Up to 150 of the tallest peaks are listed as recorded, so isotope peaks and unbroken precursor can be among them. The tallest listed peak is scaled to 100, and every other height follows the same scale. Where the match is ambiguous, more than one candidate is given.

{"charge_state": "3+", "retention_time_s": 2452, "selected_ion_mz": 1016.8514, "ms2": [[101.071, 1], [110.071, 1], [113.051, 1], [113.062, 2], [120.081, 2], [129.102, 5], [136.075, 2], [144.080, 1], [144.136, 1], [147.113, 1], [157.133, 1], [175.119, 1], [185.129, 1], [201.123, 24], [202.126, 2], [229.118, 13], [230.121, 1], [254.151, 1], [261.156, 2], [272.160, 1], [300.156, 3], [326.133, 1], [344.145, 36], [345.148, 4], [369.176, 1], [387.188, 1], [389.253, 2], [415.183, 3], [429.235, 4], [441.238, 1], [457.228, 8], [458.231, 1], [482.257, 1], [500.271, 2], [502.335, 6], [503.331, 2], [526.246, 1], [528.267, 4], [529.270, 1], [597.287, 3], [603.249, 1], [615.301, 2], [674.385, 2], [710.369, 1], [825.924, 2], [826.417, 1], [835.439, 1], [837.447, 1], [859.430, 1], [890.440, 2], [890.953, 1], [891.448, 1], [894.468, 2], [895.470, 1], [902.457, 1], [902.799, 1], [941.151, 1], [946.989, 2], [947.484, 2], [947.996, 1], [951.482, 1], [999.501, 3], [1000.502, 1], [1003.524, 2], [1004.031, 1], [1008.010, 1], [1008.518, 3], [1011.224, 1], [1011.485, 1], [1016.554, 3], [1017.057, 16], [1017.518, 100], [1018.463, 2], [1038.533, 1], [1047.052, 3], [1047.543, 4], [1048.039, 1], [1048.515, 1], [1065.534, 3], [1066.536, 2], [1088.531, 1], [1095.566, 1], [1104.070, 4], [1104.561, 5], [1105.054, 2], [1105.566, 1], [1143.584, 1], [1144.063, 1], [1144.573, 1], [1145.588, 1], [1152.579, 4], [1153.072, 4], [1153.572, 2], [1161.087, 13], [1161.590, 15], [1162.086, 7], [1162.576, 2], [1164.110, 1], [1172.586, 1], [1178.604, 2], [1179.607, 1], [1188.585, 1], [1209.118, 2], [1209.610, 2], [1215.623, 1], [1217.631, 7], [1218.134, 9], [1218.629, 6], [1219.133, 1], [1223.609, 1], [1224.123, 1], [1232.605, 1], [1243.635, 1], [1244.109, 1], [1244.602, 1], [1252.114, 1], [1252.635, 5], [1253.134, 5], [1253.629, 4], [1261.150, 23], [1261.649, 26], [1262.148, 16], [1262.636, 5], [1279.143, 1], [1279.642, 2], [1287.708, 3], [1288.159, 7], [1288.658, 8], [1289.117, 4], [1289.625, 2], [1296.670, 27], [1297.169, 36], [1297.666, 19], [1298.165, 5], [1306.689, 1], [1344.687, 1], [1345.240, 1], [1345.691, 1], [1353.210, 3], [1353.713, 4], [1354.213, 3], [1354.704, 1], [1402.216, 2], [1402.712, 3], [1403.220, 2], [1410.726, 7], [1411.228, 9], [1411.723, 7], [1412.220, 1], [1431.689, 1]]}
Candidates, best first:
  DIDIASLNNSLIERGMQLGNGYGDLKNK | 0.99
Elemental formula: C129H214N38O45S; Calculated monoisotopic mass: 3047.5346 Da; Mass error: -0.7 ppm; Intensity explained: 68%; Bonds covered: 23 of 27; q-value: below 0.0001; Species: Akkermansia muciniphila; Residues the ladder does not order: D1-I2, R14-M16, G23-D24
Ions assigned:
147.113	y1
261.156	y2
389.253	y3
502.335	y4
674.385	y6
837.447	y7
894.468	y8
1008.518	y9
1065.534	y10
1178.604	y11
1306.689	y12
825.924	y15++
890.440	y16++
946.989	y17++
1003.524	y18++
1047.052	y19++
1104.070	y20++
1161.087	y21++
1217.631	y22++
1261.150	y23++
1296.670	y24++
1353.210	y25++
1410.726	y26++
229.118	b2
344.145	b3
457.228	b4
528.267	b5
615.301	b6
129.102	y1-H2O
1048.515	y10-NH3
1038.533	y19-NH3++
1095.566	y20-NH3++
1152.579	y21-NH3++
1209.118	y22-NH3++
1288.159	y24-NH3++
1344.687	y25-NH3++
1402.216	y26-NH3++
326.133	b3-H2O
597.287	b6-H2O
710.369	b7-H2O
1252.635	b12-NH3
201.123	a2
429.235	a4
500.271	a5
157.133	internal IA-CO
185.129	internal IA
254.151	internal IAS-H2O
272.160	internal IAS
300.156	internal DIA
387.188	internal DIAS
101.071	Q immonium
136.075	Y immonium
202.126	a2 M+1
230.121	b2 M+1
345.148	b3 M+1
458.231	b4 M+1
529.270	b5 M+1
895.470	y8 M+1
947.484	y17++ M+1
1004.031	y18++ M+1
1066.536	y10 M+1
1153.072	y21-NH3++ M+1
1153.572	y21-NH3++ M+2
1161.590	y21++ M+1
1162.086	y21++ M+2
1179.607	y11 M+1
1209.610	y22-NH3++ M+1
1218.134	y22++ M+1
1218.629	y22++ M+2
1219.133	y22++ M+3
1253.629	b12-NH3 M+1
1261.649	y23++ M+1
1262.148	y23++ M+2
1288.658	y24-NH3++ M+1
1297.169	y24++ M+1
1297.666	y24++ M+2
1298.165	y24++ M+3
1353.713	y25++ M+1
1354.213	y25++ M+2
1354.704	y25++ M+3
1402.712	y26-NH3++ M+1
1403.220	y26-NH3++ M+2
1411.228	y26++ M+1
1411.723	y26++ M+2
1412.220	y26++ M+3

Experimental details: organism=Akkermansia muciniphila ATCC BAA-835. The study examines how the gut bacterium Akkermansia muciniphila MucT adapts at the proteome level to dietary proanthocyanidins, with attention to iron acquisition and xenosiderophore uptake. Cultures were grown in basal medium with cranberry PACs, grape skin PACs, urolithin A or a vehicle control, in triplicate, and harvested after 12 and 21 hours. Conditions of this sample: strain: MucT (ATCC BAA-835); material: cells; medium: basal medium; treatment: vehicle control; time: 21 h. Protease for the digest: trypsin. MS2 spectra: HCD, acquired on Orbitrap Exploris 480.